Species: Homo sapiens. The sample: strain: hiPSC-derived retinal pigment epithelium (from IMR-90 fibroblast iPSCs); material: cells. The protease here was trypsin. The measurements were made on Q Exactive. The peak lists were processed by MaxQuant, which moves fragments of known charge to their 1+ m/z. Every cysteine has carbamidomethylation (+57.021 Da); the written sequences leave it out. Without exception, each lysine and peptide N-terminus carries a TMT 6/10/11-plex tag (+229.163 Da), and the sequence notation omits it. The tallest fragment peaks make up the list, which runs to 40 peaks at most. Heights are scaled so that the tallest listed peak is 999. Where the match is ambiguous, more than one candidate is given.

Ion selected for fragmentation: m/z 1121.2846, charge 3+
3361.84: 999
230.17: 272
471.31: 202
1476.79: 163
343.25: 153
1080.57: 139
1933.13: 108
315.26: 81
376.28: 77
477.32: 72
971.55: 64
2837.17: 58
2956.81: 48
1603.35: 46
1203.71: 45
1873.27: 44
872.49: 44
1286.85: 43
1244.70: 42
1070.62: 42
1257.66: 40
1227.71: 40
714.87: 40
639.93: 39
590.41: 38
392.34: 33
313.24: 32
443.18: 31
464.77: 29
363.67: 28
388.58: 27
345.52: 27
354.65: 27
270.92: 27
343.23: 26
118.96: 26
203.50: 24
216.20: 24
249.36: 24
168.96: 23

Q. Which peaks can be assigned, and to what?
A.
- 3361.84: prec
- 230.17: whole tag
- 471.31: b2
- 1476.79: y11
- 343.25: b1
- 1933.13: y13
- 315.26: a1
- 376.28: y1
- 477.32: y2
- 971.55: b6
- 1203.71: y8
- 872.49: b5
- 1070.62: b7
- 590.41: y3

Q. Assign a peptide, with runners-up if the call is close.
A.
1. LQIQCVVEDDKVGTDLLEEEITK - 0.99

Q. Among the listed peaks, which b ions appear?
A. b1, b2, b5, b6 and b7.